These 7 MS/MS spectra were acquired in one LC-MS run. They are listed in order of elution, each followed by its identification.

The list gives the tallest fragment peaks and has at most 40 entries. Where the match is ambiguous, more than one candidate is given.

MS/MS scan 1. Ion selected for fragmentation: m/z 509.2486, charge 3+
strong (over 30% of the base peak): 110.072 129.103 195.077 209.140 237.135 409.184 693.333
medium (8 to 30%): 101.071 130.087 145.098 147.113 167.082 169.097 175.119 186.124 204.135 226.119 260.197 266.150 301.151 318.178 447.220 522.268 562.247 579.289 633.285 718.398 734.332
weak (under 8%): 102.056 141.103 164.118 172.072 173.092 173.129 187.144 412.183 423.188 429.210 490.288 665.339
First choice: HVGDLGNVTADENGK
Posterior probability: 0.99
Mass error: +4.7 ppm
What each peak is:
110.07,imm(H)
129.10,y1-H2O
209.14,a2
693.33,b7
409.18,b4
237.14,b2
147.11,y1
633.29,y6
734.33,y7
579.29,b6
318.18,y3
204.14,y2
130.09,y1-NH3
522.27,b5
562.25,y5
145.10,internal-TA-CO
447.22,y4
301.15,y3-NH3
186.12,y2-H2O
102.06,imm(E)
173.09,internal-TA
665.34,a7
429.21,y4-H2O
172.07,internal-GN

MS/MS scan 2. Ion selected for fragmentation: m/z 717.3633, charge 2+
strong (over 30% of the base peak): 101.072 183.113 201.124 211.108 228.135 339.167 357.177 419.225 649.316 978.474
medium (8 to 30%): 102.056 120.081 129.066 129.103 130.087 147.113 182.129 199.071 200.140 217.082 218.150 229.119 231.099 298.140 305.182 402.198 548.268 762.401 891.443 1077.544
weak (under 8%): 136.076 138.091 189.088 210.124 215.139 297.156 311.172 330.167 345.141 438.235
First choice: EVQVSEITENSAK
Posterior probability: 0.99
Mass error: +5.2 ppm
What each peak is:
101.07,imm(Q)
339.17,b3-H2O
201.12,a2
978.47,y9
211.11,b2-H2O
649.32,y6
357.18,b3
419.23,y4
228.14,internal-VQ
200.14,y2-H2O
305.18,y3
217.08,internal-SE
762.40,y7
1077.54,y10
548.27,y5
229.12,b2
129.10,y1-H2O
102.06,a1
147.11,y1
891.44,y8
218.15,y2
130.09,y1-NH3
402.20,y4-NH3
199.07,internal-SE-H2O
231.10,internal-TE
345.14,internal-TEN
330.17,internal-SEI
189.09,internal-SE-CO
438.24,b4-H2O
215.14,internal-IT

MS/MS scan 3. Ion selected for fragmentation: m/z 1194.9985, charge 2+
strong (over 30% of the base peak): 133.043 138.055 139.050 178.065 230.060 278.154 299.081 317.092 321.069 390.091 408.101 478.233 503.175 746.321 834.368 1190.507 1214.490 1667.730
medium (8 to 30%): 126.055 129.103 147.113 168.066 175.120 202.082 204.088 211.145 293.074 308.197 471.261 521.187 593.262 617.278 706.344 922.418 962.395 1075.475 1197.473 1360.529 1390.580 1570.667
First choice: C(+57.02)C(+57.02)SINSPPLYC(+57.02)DSEIDAEMK
Posterior probability: 0.99
Mass error: +3.4 ppm
What each peak is:
321.07,b2
390.09,b3-H2O
408.10,b3
1667.73,y14
278.15,y2
133.04,a1
503.18,b4-H2O
478.23,y4
834.37,y14(2+)
746.32,internal-PPLYC(+57.02)D
593.26,y5
202.08,internal-NS
922.42,y8
147.11,y1
129.10,y1-H2O
1197.47,y10
706.34,y6
293.07,a2
1570.67,y13
471.26,internal-PPLY
1360.53,y11
308.20,internal-PPL
521.19,b4
211.15,internal-PL

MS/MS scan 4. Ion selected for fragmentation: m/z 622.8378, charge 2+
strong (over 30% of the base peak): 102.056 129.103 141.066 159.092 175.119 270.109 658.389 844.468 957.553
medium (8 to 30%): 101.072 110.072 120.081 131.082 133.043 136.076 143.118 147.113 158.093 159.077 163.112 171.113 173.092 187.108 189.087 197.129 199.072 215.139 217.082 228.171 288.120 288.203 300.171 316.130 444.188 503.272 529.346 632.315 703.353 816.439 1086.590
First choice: ASELWEQILR
Posterior probability: 0.99
Mass error: +4.0 ppm
What each peak is:
844.47,y6
102.06,imm(E)
175.12,y1
270.11,b3-H2O
658.39,y5
159.09,imm(W)
141.07,b2-H2O
957.55,y7
529.35,y4
159.08,b2
288.12,b3
131.08,a2
199.07,internal-SE-H2O
217.08,internal-SE
101.07,imm(Q)
288.20,y2
158.09,y1-NH3
444.19,internal-WEQ
1086.59,y8
189.09,internal-SE-CO
316.13,internal-WE
300.17,internal-LW

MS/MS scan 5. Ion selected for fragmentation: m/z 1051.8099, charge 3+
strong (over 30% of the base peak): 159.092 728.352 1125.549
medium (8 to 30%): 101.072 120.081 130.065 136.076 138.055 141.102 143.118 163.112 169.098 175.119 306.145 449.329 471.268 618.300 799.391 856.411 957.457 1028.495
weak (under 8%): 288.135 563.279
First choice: GFTWTTGDQDTAFTNWAQPATGAPC(+57.02)PAQR
Posterior probability: 0.90
Mass error: +1.0 ppm
What each peak is:
1125.55,y11
159.09,imm(W)
728.35,y6
856.41,y8
120.08,imm(F)
175.12,y1
957.46,y9
169.10,internal-PA
141.10,internal-PA-CO
471.27,y4
101.07,imm(Q)
1028.50,y10
799.39,y7
306.15,b3
618.30,y12-H2O(2+)
563.28,y11(2+)
288.14,b3-H2O

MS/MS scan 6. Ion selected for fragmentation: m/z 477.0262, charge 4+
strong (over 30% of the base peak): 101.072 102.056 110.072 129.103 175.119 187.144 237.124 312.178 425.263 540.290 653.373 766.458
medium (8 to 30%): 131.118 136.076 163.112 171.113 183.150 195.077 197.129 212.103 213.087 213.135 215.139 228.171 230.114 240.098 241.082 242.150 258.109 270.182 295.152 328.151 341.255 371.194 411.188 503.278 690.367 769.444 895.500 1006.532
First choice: VKLPTETLQELLDLHR
Posterior probability: 0.99
Mass error: +1.4 ppm
What each peak is:
540.29,y4
175.12,y1
425.26,y3
653.37,y5
187.14,internal-TL-CO
102.06,imm(E)
766.46,y6
101.07,imm(Q)
110.07,imm(H)
312.18,y2
895.50,y7
503.28,y8-H2O(2+)
215.14,internal-TL
228.17,b2
270.18,b5(2+)
1006.53,y8-NH3
242.15,internal-LQ
240.10,internal-QE-H2O
258.11,internal-QE
295.15,y2-NH3
328.15,internal-PTE
213.14,y3(2+)
341.26,b3
371.19,internal-LQE
197.13,internal-TL-H2O
230.11,internal-QE-CO
769.44,b7

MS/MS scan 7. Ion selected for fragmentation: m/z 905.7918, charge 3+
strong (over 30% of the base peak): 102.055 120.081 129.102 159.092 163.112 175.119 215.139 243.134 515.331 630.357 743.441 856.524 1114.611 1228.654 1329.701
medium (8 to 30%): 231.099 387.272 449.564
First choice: LEDKDDLDVTELTNEELLDQLVR
Posterior probability: 0.90
Mass error: +1.4 ppm
What each peak is:
175.12,y1
515.33,y4
630.36,y5
743.44,y6
856.52,y7
102.06,imm(E)
1329.70,y11
1228.65,y10
215.14,a2
1114.61,y9
243.13,b2
231.10,internal-TE
387.27,y3

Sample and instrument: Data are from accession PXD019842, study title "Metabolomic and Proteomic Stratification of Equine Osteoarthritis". Sample: Equus caballus. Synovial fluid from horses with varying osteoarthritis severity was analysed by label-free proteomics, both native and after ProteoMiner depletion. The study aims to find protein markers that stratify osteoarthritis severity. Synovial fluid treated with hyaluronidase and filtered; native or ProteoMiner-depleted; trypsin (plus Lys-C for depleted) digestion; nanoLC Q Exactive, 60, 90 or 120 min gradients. The proteins had been digested by trypsin. Mass spectrometer used: Q Exactive.